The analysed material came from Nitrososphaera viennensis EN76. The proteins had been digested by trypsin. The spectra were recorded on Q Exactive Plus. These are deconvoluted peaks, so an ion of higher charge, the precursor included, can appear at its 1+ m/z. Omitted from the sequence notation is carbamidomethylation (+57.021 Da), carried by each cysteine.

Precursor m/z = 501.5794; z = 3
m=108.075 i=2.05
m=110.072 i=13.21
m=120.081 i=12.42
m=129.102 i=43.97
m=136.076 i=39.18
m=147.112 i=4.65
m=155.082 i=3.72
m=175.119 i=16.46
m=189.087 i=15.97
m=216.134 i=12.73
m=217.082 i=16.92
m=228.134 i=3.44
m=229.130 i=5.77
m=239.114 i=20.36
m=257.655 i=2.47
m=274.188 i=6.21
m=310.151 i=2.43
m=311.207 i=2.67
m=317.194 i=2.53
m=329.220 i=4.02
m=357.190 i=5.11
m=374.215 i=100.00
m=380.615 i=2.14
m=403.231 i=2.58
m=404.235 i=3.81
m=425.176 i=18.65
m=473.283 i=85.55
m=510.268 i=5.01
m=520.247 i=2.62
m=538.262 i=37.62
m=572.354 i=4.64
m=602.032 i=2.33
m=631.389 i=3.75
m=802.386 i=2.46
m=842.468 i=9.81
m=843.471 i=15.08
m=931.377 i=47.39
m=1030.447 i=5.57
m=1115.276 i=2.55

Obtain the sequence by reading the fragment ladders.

With m/z 501.5794 and charge 3+, the precursor has a neutral mass of 1501.716 Da.

The y series is read from the C-terminus and starts from water plus a proton (19.018):
y1 175.119: +156.101 = R
y3 317.194: +142.075 = maybe A + A
y4 374.215: +57.021 = G
y5 473.283: +99.068 = V
y6 572.354: +99.071 = V
Difference between MH+ and the last y ion: 930.37 = a stretch of undetermined residues

Series: b; read from: N-terminus; start: a proton (1.007):
b2 239.114: +238.107 = a mass that would fit H + T
b3 310.151: +71.037 = A
b4 425.176: +115.025 = D
b5 538.262: +113.086 = L/I
b ion 931.377: +393.115 = a stretch of undetermined residues
b ion 1030.447: +99.070 = V

Together the steps give [gap 238.107]ADL[gap 393.115]VVG[gap 142.075]R, with each open stretch written as its mass. Any L could be I.

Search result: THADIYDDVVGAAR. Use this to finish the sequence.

TH weighs 238.107, for the gap of 238.107.
YDD weighs 393.117, for the gap of 393.115.
AA weighs 142.074, for the gap of 142.075.
Total: 1501.716 Da calculated, 1501.716 Da from the precursor.

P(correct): 0.99
Annotation: 110.072: imm. H, 136.076: imm. Y, 175.119: y1+, 228.134: internal VGA, 229.130: y2-NH3+, 239.114: b2+, 310.151: b3+, 317.194: y3+, 357.190: y4-NH3+, 374.215: y4+, 425.176: b4+, 473.283: y5+, 510.268: a5+, 520.247: b5-H2O+, 538.262: b5+, 572.354: y6+, 931.377: b8+, 1030.447: b9+